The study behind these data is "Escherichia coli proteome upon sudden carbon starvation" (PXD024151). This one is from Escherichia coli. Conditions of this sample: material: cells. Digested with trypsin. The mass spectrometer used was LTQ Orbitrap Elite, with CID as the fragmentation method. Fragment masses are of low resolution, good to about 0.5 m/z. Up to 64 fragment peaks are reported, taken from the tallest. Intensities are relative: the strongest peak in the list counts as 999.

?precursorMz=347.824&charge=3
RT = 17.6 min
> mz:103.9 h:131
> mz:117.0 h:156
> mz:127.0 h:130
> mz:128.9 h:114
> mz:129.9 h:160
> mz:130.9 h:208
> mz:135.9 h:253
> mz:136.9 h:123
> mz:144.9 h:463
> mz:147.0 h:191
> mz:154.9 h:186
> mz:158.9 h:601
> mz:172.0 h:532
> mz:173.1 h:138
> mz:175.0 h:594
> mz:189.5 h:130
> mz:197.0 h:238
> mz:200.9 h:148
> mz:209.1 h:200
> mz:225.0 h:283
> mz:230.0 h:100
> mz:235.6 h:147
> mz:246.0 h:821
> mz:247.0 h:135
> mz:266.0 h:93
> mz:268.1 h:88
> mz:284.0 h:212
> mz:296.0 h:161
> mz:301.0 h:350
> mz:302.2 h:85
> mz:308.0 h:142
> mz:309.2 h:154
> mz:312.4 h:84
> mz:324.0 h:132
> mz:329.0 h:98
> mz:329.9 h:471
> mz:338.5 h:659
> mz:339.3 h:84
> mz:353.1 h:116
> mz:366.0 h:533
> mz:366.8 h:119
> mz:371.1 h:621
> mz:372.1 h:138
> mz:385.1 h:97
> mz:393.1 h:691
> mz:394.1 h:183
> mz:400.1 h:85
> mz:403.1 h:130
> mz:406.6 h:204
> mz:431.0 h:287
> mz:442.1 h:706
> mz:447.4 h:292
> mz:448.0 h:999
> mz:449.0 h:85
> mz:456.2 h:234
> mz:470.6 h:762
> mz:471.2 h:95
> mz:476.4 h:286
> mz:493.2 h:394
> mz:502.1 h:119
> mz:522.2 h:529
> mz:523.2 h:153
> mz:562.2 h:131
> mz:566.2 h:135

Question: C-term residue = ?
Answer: K, that is, lysine.

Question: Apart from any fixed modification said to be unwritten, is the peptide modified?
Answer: No, none to report.

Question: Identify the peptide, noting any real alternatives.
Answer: TGAGMMDCKK (prob. 0.99)

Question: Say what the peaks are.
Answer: M immonium 103.9, y1 147.0, b2 158.9, b3 230.0, y7^2 406.6, y8^2 442.1, b9^2 448.0, y9^2 470.6, y4 493.2

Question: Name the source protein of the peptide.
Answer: Elongation factor Ts (tsf, P0A6P3), residues 16 to 25.